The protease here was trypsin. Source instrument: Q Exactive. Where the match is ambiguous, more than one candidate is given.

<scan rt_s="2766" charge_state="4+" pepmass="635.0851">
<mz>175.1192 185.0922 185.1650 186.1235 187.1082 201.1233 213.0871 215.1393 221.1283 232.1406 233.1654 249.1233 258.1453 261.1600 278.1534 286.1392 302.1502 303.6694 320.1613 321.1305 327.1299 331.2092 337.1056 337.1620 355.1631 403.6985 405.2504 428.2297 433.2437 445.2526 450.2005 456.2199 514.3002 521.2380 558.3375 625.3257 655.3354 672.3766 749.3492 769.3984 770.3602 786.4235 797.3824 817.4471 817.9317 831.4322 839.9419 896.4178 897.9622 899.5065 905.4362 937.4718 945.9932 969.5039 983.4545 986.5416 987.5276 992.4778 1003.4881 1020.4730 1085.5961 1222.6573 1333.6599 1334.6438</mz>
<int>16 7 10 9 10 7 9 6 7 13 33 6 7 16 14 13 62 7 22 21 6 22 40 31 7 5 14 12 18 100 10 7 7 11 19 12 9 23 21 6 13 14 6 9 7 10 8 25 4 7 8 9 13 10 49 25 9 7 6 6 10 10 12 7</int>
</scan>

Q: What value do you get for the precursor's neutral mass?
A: Applying (m/z − 1.00728) × 4 yields 2536.311 Da.

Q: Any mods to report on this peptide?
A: Negative.

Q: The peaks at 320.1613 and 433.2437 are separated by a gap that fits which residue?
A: The match is leucine or isoleucine (L/I): gap 113.0824, residue mass 113.0841.

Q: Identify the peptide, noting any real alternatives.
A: {"ATFIVDPDNTIQHVSINNLNVGR": "99%"}

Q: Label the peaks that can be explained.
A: 445.2526 -> y4, 302.1502 -> b3-H2O, 233.1654 -> internal FI-CO, 986.5416 -> y9, 672.3766 -> y6, 331.2092 -> y3, 320.1613 -> b3, 558.3375 -> y5, 433.2437 -> b4, 261.1600 -> internal FI, 175.1192 -> y1, 405.2504 -> a4, 786.4235 -> y7, 232.1406 -> y2, 945.9932 -> y17²⁺, 428.2297 -> y4-NH3, 831.4322 -> y15-NH3²⁺, 1222.6573 -> y11, 969.5039 -> y9-NH3, 1085.5961 -> y10, 187.1082 -> internal VS, 937.4718 -> y17-NH3²⁺, 213.0871 -> internal DP, 221.1283 -> internal TF-CO, 185.0922 -> internal DP-CO, 899.5065 -> y8, 201.1233 -> internal SI, 456.2199 -> internal NNLN, 514.3002 -> b5-H2O, 249.1233 -> internal TF, 769.3984 -> y7-NH3, 327.1299 -> internal PDN, 215.1393 -> internal TI

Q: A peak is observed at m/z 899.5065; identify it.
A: The signal at m/z 899.5065 corresponds to y8, namely the last 8 residues (INNLNVGR), charge 1+.